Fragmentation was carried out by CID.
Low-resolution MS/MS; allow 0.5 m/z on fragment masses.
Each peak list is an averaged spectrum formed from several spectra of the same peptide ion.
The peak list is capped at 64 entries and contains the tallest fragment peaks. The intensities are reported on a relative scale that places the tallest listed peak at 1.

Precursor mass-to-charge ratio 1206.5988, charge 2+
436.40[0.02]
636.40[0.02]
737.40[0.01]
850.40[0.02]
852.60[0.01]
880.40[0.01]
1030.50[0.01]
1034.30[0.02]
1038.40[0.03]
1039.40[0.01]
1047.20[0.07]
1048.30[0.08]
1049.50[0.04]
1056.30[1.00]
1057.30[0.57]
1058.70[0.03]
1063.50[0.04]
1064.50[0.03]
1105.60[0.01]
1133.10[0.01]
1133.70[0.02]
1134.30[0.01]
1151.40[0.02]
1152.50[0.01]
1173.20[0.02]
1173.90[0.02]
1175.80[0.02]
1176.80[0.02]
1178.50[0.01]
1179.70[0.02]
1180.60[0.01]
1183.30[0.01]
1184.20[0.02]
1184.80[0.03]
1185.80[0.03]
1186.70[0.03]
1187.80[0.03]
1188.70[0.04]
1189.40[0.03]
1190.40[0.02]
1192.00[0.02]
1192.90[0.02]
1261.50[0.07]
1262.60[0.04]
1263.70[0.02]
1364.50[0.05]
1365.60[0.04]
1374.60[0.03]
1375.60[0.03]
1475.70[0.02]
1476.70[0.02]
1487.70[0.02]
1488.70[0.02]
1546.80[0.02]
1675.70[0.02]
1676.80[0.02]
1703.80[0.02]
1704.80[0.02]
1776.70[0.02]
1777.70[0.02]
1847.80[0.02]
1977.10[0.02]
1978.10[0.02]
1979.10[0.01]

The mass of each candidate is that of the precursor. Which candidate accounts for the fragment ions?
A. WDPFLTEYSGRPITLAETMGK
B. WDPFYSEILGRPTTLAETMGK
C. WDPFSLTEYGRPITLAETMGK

B - WDPFYSEILGRPTTLAETMGK. b and y ions with a match: 9 for A, 17 for B and 9 for C.

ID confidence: 0.98
Annotation:
850.40	y8
1048.30	y10
1261.50	y12
1374.60	y13
1487.70	y14
1056.30	y19^2
1038.40	b8
1364.50	b11
1776.70	b15
1039.40	b8+i
1049.50	y10+i
1262.60	y12+i
1365.60	b11+i
1375.60	y13+i
1488.70	y14+i
1777.70	b15+i